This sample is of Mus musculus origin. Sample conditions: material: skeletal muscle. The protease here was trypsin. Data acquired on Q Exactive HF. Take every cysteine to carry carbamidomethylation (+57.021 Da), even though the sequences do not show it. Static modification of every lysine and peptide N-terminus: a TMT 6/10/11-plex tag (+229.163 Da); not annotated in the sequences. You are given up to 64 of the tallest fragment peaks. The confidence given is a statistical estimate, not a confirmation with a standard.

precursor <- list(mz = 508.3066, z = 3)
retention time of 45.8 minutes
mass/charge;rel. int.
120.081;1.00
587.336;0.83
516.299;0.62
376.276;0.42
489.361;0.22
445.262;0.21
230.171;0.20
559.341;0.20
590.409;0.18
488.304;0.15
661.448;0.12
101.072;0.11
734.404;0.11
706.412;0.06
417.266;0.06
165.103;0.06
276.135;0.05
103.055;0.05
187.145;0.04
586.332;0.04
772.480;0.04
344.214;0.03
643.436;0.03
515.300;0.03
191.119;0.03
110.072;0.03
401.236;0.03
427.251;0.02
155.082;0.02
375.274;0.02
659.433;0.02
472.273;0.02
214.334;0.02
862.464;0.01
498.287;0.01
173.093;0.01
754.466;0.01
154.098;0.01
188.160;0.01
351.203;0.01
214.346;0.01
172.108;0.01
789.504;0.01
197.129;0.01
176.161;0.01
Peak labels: 376.276 is y1 +K | 489.361 is y2 +L | 590.409 is y3 +T | 661.448 is y4 +A | 789.504 is y5 +Q | 344.214 is b2 +GG | 445.262 is b3 +T | 516.299 is b4 +A | 587.336 is b5 +A | 734.404 is b6 +F | 862.464 is b7 +Q | 643.436 is y4-H2O | 772.480 is y5-NH3 | 427.251 is b3-H2O | 498.287 is b4-H2O | 417.266 is a3 | 488.304 is a4 | 559.341 is a5 | 706.412 is a6 | 155.082 is internal TA-H2O | 173.093 is internal TA | 276.135 is internal FQ | 101.072 is immonium Q | 120.081 is immonium F | 230.171 is tag ion
Candidate peptides:
1) GGTAAFQATLK [99%]
Modified residues: only the fixed ones; Calculated monoisotopic mass: 1521.8921 Da; Precursor mass error: +3.9 ppm; Share of listed intensity explained: 91%; From protein: Titin (Ttn, A2ASS6); Residues: 5388-5398; Residues whose order the peaks leave open: G1-G2